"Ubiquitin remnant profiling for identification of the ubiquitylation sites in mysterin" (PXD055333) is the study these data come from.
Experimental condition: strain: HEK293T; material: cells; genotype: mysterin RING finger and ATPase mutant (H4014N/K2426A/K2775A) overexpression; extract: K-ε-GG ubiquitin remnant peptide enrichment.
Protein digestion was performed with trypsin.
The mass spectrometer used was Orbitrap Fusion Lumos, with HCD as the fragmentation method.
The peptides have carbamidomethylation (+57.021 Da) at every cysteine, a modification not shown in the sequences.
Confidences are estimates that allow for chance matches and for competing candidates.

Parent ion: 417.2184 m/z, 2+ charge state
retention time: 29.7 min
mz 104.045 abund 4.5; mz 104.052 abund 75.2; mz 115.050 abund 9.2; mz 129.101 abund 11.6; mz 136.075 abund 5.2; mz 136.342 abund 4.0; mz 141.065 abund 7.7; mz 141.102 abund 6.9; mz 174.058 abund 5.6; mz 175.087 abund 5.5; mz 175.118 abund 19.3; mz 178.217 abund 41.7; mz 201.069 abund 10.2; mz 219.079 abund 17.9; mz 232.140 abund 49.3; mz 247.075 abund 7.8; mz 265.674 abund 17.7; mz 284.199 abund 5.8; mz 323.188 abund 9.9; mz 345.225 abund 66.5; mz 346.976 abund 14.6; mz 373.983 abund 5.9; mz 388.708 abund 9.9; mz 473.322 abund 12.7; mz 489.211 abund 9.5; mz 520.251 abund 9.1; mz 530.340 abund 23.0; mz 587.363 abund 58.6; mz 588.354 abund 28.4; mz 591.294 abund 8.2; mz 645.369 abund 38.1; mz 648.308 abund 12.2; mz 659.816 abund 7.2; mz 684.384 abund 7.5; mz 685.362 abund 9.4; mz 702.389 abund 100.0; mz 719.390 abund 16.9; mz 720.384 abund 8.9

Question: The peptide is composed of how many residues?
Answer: Residues: 8.

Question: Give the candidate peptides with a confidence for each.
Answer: MGDGKAVR
ID confidence: 99%

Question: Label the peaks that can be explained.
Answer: 702.389 = y7; 104.052 = Imm-M; 345.225 = y3; 645.369 = y6; 530.340 = y5; 175.118 = y1; 265.674 = y5++; 473.322 = y4; 323.188 = y6++; 489.211 = b5; 685.362 = y7-NH3; 684.384 = y7-H2O

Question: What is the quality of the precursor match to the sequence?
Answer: The deviation from the calculated m/z of 417.2185 is -0.3 ppm.

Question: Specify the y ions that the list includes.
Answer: y1, y3, y4, y5, y6 and y7.

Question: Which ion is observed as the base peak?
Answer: The peak at m/z 702.389 comes from y7, that is, the last 7 residues (GDGKAVR), charge 1+.